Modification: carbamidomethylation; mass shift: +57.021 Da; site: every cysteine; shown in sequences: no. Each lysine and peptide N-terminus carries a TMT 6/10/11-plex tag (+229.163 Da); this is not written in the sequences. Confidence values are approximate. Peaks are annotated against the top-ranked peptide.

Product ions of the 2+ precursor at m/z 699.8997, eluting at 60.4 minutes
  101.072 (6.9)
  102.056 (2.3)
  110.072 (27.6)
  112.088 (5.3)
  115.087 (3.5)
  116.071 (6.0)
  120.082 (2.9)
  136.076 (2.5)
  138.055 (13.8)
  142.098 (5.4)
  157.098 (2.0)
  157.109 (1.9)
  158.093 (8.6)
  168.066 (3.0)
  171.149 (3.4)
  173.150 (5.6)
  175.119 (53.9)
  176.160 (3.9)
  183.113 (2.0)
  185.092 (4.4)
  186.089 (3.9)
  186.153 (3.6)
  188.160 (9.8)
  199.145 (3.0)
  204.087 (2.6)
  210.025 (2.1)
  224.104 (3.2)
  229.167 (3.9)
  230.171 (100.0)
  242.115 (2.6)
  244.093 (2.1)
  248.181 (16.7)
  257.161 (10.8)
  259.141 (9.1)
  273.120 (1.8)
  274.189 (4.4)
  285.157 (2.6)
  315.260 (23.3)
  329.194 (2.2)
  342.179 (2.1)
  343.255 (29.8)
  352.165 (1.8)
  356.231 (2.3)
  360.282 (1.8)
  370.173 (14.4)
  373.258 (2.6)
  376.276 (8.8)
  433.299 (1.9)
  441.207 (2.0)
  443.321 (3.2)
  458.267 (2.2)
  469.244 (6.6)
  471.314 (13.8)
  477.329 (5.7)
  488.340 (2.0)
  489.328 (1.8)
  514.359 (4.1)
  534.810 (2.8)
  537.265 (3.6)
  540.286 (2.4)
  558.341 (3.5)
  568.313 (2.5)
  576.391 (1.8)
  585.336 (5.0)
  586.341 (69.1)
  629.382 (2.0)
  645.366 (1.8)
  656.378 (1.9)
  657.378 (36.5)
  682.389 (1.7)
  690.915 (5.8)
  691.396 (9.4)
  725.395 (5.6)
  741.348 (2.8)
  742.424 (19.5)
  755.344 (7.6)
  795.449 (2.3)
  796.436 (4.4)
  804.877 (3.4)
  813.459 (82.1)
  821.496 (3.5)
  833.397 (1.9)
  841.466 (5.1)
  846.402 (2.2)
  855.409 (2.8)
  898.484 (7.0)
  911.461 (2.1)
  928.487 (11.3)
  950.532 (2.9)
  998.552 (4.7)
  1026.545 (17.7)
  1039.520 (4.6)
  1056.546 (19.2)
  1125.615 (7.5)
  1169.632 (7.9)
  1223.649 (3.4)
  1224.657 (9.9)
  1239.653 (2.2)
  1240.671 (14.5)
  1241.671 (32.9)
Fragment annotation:
- 175.119: y1
- 274.189: y2
- 373.258: y3
- 558.341: y5
- 645.366: y6
- 742.424: y7
- 813.459: y8
- 928.487: y9
- 1056.546: y10
- 343.255: b1
- 471.314: b2
- 586.341: b3
- 657.378: b4
- 841.466: b6
- 898.484: b7
- 1026.545: b8
- 1125.615: b9
- 157.109: y1-H2O
- 158.093: y1-NH3
- 257.161: y2-NH3
- 356.231: y3-NH3
- 725.395: y7-NH3
- 795.449: y8-H2O
- 796.436: y8-NH3
- 911.461: y9-NH3
- 1039.520: y10-NH3
- 315.260: a1
- 443.321: a2
- 629.382: a4
- 998.552: a8
- 157.098: internal-PS-CO
- 171.149: internal-VV-CO
- 185.092: internal-PS
- 186.089: internal-GQ
- 199.145: internal-VV
- 224.104: internal-PSG-H2O
- 242.115: internal-PSG
- 244.093: internal-QD
- 273.120: internal-SGQ
- 285.157: internal-GQV
- 370.173: internal-PSGQ
- 469.244: internal-PSGQV
- 568.313: internal-PSGQVV
- 101.072: imm. Q
- 112.088: imm. R-NH3
- 230.171: tag ion
Peptide matches:
  LQDAPSGQVVR (secure)
Molecular formula: C57[13C]4H104N17[15N]O19; Theoretical neutral mass: 1397.7830 Da; Cleavages seen: 10 of 10; Order taken from the database: none

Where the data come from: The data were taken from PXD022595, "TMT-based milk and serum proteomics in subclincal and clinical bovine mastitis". The sample derives from Bos taurus. The sample: material: serum. Proteins were digested with trypsin. Data acquired on Q Exactive.